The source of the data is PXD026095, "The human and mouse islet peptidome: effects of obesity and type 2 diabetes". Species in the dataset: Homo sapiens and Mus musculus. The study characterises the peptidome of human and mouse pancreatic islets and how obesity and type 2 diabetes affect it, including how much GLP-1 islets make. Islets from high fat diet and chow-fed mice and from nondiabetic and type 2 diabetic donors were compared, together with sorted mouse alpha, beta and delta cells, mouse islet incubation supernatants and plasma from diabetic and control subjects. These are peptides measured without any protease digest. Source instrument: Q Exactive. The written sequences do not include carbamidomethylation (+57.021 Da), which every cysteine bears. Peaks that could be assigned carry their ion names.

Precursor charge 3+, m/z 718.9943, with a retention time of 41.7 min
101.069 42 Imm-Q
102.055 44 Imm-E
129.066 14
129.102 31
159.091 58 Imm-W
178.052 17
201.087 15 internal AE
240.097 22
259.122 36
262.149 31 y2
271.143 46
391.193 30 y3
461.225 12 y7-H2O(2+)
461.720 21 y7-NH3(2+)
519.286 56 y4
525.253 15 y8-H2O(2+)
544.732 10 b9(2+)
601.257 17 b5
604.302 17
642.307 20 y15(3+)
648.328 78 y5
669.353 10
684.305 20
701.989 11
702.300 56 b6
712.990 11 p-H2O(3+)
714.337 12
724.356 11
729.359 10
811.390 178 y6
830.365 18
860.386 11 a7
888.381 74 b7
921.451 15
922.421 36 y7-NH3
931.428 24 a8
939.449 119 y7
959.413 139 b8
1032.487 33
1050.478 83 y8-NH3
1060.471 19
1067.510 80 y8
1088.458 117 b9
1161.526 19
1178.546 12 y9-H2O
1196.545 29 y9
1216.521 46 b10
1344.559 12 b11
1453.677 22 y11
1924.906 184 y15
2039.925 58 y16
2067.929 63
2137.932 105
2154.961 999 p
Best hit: DDDRVTWAEQQYEKERS (99%)
Mods: none
Calculated monoisotopic mass: 2153.9614 Da
Error: -0.1 ppm
Share of listed intensity explained: 84%
Bonds covered: 13 of 16
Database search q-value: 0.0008
Neutral mass: 2153.961 Da